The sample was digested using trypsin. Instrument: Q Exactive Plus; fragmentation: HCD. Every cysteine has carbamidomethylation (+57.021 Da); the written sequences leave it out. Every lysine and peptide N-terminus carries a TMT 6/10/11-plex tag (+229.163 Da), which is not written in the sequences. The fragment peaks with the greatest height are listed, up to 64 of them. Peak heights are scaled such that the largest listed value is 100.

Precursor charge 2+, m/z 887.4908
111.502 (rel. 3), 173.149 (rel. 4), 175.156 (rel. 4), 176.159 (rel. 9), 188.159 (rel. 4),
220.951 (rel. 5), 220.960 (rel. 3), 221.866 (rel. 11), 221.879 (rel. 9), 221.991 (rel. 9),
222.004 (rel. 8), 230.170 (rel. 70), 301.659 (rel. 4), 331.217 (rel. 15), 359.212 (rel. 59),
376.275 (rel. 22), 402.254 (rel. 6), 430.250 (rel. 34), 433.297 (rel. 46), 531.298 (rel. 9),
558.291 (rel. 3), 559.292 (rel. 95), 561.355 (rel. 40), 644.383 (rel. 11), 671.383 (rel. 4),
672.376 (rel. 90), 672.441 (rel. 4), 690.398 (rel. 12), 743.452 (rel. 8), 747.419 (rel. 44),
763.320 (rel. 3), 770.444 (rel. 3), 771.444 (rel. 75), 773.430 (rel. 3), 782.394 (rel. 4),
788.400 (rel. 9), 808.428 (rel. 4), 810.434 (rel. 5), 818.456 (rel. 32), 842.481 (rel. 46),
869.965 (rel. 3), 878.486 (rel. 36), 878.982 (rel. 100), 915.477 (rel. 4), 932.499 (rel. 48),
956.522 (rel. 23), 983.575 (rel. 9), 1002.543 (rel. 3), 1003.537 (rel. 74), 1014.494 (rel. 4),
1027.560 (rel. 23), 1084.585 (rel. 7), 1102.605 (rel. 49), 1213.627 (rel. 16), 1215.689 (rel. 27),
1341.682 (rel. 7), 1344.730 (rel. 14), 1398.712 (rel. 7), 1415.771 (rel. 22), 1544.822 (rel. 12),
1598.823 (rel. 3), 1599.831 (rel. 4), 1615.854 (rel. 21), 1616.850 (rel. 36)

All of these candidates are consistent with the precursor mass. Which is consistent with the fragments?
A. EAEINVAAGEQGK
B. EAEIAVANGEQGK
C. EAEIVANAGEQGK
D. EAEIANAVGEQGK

EAEIVANAGEQGK, option C. b and y ion matches: 20 for A, 20 for B, 24 for C and 18 for D.

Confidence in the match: 99%
Annotation:
ion	m/z
y1	376.275
y2	433.297
y3	561.355
y4	690.398
y5	747.419
y6	818.456
y7	932.499
y8	1003.537
y9	1102.605
y10	1215.689
y11	1344.730
y12	1415.771
b1	359.212
b2	430.250
b3	559.292
b4	672.376
b5	771.444
b6	842.481
b7	956.522
b8	1027.560
b9	1084.585
b10	1213.627
b11	1341.682
b12	1398.712
y7-NH3	915.477
a1	331.217
a2	402.254
a3	531.298
a4	644.383
a5	743.452
precursor-H2O++	878.486
precursor-NH3++	878.982
cleaved tag	230.170